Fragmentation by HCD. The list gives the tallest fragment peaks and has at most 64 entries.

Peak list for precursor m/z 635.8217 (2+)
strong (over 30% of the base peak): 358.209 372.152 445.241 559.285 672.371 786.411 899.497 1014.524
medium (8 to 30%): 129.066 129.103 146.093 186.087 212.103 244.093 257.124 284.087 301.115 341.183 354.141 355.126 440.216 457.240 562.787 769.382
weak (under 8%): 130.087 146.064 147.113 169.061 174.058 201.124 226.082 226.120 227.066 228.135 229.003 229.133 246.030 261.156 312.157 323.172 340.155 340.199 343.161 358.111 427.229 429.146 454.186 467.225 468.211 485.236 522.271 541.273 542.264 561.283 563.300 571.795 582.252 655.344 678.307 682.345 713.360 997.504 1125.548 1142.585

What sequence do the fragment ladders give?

From precursor m/z 635.8217 and charge 2+, the neutral mass comes to 1269.629 Da.

y ladder, starting at 19.018 for water plus a proton, read from the C-terminus:
y1 147.113: +128.095 = K
y2 261.156: +114.043 = N
y3 358.209: +97.053 = P
y4 445.241: +87.032 = S
y5 559.285: +114.044 = N
y6 672.371: +113.086 = L/I
y7 786.411: +114.040 = N
y8 899.497: +113.086 = L/I
y9 1014.524: +115.027 = D
y10 1142.585: +128.061 = Q
From the last y ion up to MH+: 128.05 = maybe Q, or A + G; order not shown

b series, N-terminal residue first, counted from a proton (1.007):
b(n) 129.066: +128.059 = maybe Q, or A + G; order not shown
b(n) 257.124: +128.058 = Q
b(n) 372.152: +115.028 = D
b(n) 485.236: +113.084 = L/I

Sequence with mass gaps: (128.059 Da)QDLNLNSPNK. Each L may be isoleucine.

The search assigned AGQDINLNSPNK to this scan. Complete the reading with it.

128.059: AG, 128.059 by calculation
Calculated mass 1269.631 Da; observed 1269.629 Da.

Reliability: 99%
Ion assignments:
- 129.066: b2
- 129.103: y1-18
- 130.087: y1-17
- 147.113: y1
- 186.087: int(GQ)
- 212.103: int(PN)
- 228.135: int(IN)
- 229.133: a3
- 244.093: int(QD)
- 257.124: b3
- 261.156: y2
- 301.115: int(GQD)
- 340.199: y3-18
- 341.183: y3-17
- 343.161: int(DIN)
- 354.141: b4-18
- 355.126: b4-17
- 358.209: y3
- 372.152: b4
- 427.229: y4-18
- 445.241: y4
- 457.240: a5
- 467.225: b5-18
- 468.211: b5-17
- 485.236: b5
- 541.273: y5-18
- 542.264: y5-17
- 559.285: y5
- 562.787: y10-18^2+
- 571.795: y10^2+
- 582.252: b6-17
- 655.344: y6-17
- 672.371: y6
- 769.382: y7-17
- 786.411: y7
- 899.497: y8
- 997.504: y9-17
- 1014.524: y9
- 1125.548: y10-17
- 1142.585: y10